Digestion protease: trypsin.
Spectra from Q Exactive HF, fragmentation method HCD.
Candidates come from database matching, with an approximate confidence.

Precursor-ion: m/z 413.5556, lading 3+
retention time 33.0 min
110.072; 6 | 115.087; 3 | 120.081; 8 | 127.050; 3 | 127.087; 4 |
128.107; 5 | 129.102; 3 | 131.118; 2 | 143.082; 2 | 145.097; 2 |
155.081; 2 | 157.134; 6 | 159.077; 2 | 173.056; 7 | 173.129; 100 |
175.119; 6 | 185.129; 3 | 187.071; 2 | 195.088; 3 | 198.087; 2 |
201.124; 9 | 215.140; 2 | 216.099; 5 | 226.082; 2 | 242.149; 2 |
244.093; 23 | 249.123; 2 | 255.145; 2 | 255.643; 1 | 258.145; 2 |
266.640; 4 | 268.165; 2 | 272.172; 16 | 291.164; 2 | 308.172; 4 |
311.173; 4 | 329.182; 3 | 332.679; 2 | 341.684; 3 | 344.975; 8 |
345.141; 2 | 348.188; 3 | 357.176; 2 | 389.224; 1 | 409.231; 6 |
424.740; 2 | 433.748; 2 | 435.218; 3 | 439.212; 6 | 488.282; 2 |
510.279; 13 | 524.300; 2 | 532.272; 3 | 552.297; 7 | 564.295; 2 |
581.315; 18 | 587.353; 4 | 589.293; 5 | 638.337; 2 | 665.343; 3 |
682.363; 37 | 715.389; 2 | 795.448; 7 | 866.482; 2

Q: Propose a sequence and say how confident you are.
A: SLGDALTATHPR - 0.99

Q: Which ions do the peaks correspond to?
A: 173.13 a2, 682.36 y6, 244.09 int(GDA), 581.32 y5, 272.17 y2, 510.28 y4, 201.12 b2, 795.45 y7, 173.06 int(GD), 157.13 int(AL-CO), 409.23 y3, 110.07 immonium H, 175.12 y1, 341.68 y6^2, 185.13 int(AL), 665.34 y6-NH3, 255.15 y2-NH3, 187.07 int(DA), 291.16 y5^2, 332.68 y6-H2O^2, 215.14 int(LT), 159.08 int(DA-CO), 866.48 y8, 433.75 y8^2, 424.74 y8-H2O^2, 258.15 b3, 564.30 y5-NH3, 357.18 int(LGDA), 389.22 y7-H2O^2, 255.64 y4^2

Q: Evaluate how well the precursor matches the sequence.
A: m/z calculated: 413.5544. Resulting error: +2.8 ppm.